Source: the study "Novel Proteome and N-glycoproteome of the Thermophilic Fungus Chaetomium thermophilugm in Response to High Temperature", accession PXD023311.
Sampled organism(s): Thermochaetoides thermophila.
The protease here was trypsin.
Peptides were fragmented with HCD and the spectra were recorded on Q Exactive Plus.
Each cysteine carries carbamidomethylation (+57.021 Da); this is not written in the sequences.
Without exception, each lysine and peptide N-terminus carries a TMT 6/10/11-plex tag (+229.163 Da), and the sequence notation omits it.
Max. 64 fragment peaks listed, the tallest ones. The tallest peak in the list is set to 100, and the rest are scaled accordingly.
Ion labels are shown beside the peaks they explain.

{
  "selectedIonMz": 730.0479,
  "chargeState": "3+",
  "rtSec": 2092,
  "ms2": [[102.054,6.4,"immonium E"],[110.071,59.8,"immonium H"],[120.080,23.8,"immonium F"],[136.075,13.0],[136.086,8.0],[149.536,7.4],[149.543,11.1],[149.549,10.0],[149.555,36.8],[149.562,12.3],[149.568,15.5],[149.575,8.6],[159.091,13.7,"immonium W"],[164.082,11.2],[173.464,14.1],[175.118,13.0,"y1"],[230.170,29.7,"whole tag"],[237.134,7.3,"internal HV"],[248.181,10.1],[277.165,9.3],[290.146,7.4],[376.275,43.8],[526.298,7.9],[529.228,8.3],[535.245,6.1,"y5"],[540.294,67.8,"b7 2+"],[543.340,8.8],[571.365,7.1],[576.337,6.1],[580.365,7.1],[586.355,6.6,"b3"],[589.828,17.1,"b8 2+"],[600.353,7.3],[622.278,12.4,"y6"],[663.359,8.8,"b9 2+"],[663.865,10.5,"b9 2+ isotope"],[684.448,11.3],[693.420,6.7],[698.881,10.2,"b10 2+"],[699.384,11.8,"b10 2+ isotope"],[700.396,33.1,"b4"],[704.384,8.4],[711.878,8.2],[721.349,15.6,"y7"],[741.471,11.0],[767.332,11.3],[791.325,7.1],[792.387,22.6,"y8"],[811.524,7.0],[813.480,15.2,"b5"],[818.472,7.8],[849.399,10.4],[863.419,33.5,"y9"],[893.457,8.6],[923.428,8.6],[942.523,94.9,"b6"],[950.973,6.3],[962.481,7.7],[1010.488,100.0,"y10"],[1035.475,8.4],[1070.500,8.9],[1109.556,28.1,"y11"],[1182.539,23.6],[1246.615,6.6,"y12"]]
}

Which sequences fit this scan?
VWANIEHVFAAVSGESSR
Est. probability: 99%

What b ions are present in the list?
b3, b4, b5, b6, b7, b8, b9 and b10.

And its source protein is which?
Enzyme regulator-like protein (CTHT_0010000, G0S0H1, Chaetomium thermophilum), residues 791 to 808.

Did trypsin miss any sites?
No site was missed.